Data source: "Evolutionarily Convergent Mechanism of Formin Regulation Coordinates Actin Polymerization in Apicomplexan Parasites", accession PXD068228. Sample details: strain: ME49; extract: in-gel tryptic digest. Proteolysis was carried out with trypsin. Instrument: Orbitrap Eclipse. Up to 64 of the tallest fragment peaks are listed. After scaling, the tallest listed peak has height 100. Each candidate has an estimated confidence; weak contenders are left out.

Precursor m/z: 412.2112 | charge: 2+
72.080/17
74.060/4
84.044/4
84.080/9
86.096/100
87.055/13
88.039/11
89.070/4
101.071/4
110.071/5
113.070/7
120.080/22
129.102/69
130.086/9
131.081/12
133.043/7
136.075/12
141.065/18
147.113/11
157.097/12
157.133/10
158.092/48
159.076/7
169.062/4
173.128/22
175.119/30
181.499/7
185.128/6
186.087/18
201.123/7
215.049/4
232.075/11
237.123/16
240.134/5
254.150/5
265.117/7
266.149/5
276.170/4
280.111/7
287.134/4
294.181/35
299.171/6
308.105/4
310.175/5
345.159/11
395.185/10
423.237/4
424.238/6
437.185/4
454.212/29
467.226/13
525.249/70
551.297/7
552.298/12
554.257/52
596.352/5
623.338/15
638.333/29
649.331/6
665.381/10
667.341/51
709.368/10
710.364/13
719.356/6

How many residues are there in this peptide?
7 residues in total.

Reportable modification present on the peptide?
Yes (carbamidomethylation on C5).

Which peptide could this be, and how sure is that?
NAIAC(cam)FK [99%]

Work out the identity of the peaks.
imm. K-17 (84.080), imm. L/I (86.096), a1 (87.055), imm. F (120.080), y1-18 (129.102), y1-17 (130.086), imm. C(cam) (133.043), y1 (147.113), internal-AI-28 (157.133), a2 (158.092), b2-17 (169.062), internal-AI (185.128), b2 (186.087), internal-AC(cam) (232.075), y2-18 (276.170), internal-C(cam)F-28 (280.111), y2 (294.181), b3 (299.171), internal-C(cam)F (308.105), internal-IAC(cam) (345.159), y3-17 (437.185), y3 (454.212), y4 (525.249), y5 (638.333), y6 (709.368)

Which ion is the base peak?
m/z 86.096 is labelled imm. L/I, which refers to the immonium ion of leucine or isoleucine.

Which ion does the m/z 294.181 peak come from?
m/z 294.181 represents y2, namely the last 2 residues (FK), charge 1+.

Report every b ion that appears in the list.
b2 and b3.